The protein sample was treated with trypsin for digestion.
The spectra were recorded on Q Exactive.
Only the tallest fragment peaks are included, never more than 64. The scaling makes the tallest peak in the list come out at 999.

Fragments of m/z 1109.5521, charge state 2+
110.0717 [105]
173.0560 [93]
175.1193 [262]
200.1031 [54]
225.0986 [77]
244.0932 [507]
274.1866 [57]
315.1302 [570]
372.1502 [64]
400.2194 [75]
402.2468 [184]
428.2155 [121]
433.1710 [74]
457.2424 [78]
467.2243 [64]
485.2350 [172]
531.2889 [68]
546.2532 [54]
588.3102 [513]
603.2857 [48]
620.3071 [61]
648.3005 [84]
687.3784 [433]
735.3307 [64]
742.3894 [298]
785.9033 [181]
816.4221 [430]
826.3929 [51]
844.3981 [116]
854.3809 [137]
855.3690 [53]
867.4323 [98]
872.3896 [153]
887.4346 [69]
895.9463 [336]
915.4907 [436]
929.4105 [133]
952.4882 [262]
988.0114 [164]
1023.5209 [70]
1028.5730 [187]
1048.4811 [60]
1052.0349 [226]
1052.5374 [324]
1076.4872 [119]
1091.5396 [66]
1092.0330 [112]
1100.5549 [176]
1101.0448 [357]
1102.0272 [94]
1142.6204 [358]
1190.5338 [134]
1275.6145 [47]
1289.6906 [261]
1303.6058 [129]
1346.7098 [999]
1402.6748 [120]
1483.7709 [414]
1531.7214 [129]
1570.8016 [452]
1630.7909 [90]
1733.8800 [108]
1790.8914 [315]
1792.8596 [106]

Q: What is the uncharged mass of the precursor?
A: The calculation (m/z − 1.00728) × 2 returns 2217.090 Da.

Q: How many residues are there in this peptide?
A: 21 residues.

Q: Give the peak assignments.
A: Imm-H 110.0717 | b(2) 173.0560 | y(1) 175.1193 | internal GAA 200.1031 | internal SH 225.0986 | b(3) 244.0932 | y(2) 274.1866 | b(4) 315.1302 | a(5) 400.2194 | y(3) 402.2468 | b(5) 428.2155 | a(6) 457.2424 | b(6)-H2O 467.2243 | b(6) 485.2350 | y(4) 531.2889 | y(5) 588.3102 | a(7) 620.3071 | b(7) 648.3005 | y(6) 687.3784 | b(8) 735.3307 | y(13)++ 742.3894 | y(14)++ 785.9033 | y(7) 816.4221 | a(9) 844.3981 | b(9)-H2O 854.3809 | y(15)++ 867.4323 | b(9) 872.3896 | y(16)-NH3++ 887.4346 | y(16)++ 895.9463 | y(8) 915.4907 | b(10) 929.4105 | y(17)++ 952.4882 | y(18)++ 988.0114 | y(19)++ 1023.5209 | y(9) 1028.5730 | a(11) 1048.4811 | y(20)++ 1052.0349 | y(20)++ isotope 1052.5374 | b(11) 1076.4872 | precursor-H2O++ 1100.5549 | precursor-NH3++ 1101.0448 | y(10) 1142.6204 | b(12) 1190.5338 | a(13) 1275.6145 | y(11) 1289.6906 | b(13) 1303.6058 | y(12) 1346.7098 | b(14) 1402.6748 | y(13) 1483.7709 | b(15) 1531.7214 | y(14) 1570.8016 | b(16) 1630.7909 | y(15) 1733.8800 | y(16) 1790.8914

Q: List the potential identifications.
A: DGAALGYSHGFNIVEVGEQVR, probability 99%

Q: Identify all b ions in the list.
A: b2, b3, b4, b5, b6, b7, b8, b9, b10, b11, b12, b13, b14, b15 and b16.